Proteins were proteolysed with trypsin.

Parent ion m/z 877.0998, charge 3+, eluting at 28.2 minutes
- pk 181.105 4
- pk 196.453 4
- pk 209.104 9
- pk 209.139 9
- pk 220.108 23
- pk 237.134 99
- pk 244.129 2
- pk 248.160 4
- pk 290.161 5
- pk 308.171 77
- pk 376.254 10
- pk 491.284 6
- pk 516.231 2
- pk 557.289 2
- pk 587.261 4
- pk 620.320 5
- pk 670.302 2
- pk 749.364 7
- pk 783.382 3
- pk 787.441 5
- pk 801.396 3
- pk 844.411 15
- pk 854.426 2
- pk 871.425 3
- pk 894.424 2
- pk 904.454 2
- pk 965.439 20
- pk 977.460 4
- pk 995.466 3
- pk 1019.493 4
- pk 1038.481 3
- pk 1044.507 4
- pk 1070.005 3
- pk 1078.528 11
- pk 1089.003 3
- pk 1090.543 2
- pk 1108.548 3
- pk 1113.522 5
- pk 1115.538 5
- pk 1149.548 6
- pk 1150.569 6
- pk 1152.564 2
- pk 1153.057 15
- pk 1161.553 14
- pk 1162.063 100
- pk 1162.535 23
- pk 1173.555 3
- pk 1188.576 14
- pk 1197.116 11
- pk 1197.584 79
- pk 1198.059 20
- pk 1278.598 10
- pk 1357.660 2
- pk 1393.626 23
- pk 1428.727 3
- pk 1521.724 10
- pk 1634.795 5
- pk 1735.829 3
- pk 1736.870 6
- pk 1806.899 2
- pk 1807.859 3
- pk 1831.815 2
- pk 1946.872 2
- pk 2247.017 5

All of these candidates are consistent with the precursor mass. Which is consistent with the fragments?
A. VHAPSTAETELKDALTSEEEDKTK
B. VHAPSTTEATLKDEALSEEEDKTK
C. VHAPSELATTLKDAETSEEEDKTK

The answer is B.

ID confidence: almost certain, 99%
Interpreted peaks: 209.10: internal HA; 209.14: a2; 237.13: b2; 244.13: internal KD; 248.16: y2; 290.16: b3-H2O; 308.17: b3; 376.25: y3; 491.28: y4; 516.23: internal PSTTE; 587.26: internal PSTTEA; 620.32: y5; 749.36: y6; 871.43: parent-NH3^3; 894.42: b9; 965.44: y8; 977.46: b10-H2O; 995.47: b10; 1070.01: b20^2; 1078.53: y9; 1090.54: b11-H2O; 1108.55: b11; 1149.55: y10; 1152.56: y21-H2O^2; 1153.06: y21-NH3^2; 1161.55: y21^2; 1188.58: y22-NH3^2; 1278.60: y11; 1393.63: y12; 1521.72: y13; 1634.80: y14; 1735.83: y15; 1806.90: y16